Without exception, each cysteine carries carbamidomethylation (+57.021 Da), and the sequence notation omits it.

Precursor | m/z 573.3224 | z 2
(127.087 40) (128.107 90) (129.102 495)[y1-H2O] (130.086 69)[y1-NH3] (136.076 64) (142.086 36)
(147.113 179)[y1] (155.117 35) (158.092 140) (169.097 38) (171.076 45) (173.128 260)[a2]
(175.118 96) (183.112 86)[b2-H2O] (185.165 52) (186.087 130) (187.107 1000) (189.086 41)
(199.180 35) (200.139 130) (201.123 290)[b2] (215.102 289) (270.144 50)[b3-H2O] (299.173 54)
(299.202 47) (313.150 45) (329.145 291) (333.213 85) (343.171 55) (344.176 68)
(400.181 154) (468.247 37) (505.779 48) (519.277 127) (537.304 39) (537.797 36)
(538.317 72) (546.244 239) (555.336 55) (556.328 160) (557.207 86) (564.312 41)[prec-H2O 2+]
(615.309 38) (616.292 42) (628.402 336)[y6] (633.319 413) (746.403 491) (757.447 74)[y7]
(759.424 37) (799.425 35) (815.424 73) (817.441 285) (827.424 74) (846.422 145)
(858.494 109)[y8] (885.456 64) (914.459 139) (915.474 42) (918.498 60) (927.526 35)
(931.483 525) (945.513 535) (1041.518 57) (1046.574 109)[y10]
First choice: VTSTEPVATLK - confident, 99%
PTMs: none | Order not fixed by the main ion series: P6-L10
Further peaks fit a co-eluting peptide: DVNALNGESVK/2 at m/z 573.29, with b2 (215.102); b3 (329.145); y3 (333.213); b4 (400.181); y5 (519.277); y6 (633.319); y7 (746.403); y8 (817.441); y9 (931.483)

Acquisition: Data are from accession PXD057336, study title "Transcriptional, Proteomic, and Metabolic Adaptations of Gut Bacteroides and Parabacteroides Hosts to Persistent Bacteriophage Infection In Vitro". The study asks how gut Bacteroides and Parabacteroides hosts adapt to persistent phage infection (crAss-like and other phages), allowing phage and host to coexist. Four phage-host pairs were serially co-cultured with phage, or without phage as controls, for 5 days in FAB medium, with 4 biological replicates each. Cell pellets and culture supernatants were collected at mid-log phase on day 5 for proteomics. Peptides were produced with trypsin as the protease. The measurements used Orbitrap Exploris 480 as the mass spectrometer and HCD for fragmentation.